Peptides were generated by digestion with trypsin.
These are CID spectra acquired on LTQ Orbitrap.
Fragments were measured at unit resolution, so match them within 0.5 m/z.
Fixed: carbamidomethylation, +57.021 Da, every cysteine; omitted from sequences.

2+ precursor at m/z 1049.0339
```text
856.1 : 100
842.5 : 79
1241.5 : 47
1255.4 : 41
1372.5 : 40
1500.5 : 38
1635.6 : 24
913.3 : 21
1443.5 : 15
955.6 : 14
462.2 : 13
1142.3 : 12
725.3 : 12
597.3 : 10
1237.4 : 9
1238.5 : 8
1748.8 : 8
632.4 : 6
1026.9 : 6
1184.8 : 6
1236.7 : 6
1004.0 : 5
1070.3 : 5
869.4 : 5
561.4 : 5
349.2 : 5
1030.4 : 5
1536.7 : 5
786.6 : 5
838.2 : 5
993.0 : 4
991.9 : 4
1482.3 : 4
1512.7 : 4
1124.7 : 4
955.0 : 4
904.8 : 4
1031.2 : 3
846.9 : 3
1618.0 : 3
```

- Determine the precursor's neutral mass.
  2096.053 Da. Working: subtract the proton mass 1.00728 from the m/z, then multiply by 2.

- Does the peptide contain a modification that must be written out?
  No, none to report.

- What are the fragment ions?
  349.2 [y3 +SDK]; 462.2 [y4 +L]; 561.4 [y5 +V]; 632.4 [y6 +A]; 842.5 [y8 +PL]; 955.6 [y9 +I]; 1184.8 [y11 +ND]; 1241.5 [y12 +G]; 1372.5 [y13 +M]; 1443.5 [y14 +A]; 1500.5 [y15 +G]; 597.3 [b6]; 725.3 [b8 +GA]; 913.3 [b10 +MG]; 1142.3 [b12 +ND]; 1255.4 [b13 +I]; 1536.7 [b16 +PLA]; 1635.6 [b17 +V]; 1748.8 [b18 +L]; 846.9 [y17-H2O^2]; 838.2 [b9-H2O]; 1237.4 [b13-H2O]; 856.1 [b9 or y17^2]

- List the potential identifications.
  DGVDPIGAMGNDIPLAVLSDK, probability 99%